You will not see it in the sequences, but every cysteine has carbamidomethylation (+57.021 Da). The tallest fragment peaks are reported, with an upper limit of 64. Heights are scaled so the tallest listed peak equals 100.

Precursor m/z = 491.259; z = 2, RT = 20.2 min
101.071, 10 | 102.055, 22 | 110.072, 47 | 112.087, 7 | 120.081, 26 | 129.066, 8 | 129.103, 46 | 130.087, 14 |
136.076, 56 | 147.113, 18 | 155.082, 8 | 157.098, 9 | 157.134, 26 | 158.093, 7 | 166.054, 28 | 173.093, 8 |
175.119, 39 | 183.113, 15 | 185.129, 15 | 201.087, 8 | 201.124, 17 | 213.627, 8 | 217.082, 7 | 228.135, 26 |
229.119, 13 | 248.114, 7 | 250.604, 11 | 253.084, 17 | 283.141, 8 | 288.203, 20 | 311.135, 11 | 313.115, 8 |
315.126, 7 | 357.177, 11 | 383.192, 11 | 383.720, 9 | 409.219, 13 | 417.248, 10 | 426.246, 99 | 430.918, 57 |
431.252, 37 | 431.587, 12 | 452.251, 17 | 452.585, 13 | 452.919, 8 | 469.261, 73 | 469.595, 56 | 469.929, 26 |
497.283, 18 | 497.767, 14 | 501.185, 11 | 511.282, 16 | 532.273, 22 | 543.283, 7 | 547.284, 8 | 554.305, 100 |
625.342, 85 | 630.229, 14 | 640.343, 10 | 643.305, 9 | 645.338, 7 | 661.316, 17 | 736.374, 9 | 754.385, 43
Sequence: AGVEAGAPPGR (confidence 0.99)
Chemical formula: C41H68N14O14; Explained intensity: 35%; Cleavages seen: 7 of 10; Protein: Proton-coupled zinc antiporter SLC30A1 (Slc30a1, Q60738); Location: 167-177; Protein's organism: Mus musculus; Residues the ladder does not order: A1-G2, P8-G10
Annotation:
101.071 a2
102.055 Imm-E
112.087 Imm-R-NH3
129.066 b2
158.093 y1-NH3
175.119 y1
228.135 b3
357.177 b4
409.219 y4-NH3
426.246 y4
497.283 y5
554.305 y6
625.342 y7
736.374 y8-H2O
754.385 y8

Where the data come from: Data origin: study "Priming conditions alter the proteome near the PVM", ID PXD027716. Taxonomy: Mus musculus. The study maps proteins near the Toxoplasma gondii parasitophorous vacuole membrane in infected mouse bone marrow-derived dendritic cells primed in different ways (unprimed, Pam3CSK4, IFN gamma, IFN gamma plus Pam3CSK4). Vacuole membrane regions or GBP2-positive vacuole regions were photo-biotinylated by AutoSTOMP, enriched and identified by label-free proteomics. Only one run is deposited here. Conditions of this sample: strain: T. gondii ME49 expressing GFP and luciferase; material: bone marrow-derived dendritic cells; treatment: Toxoplasma gondii infection; time: 2 h post-infection. The digesting enzyme was trypsin. Fragmentation: HCD; instrument: Q Exactive HF.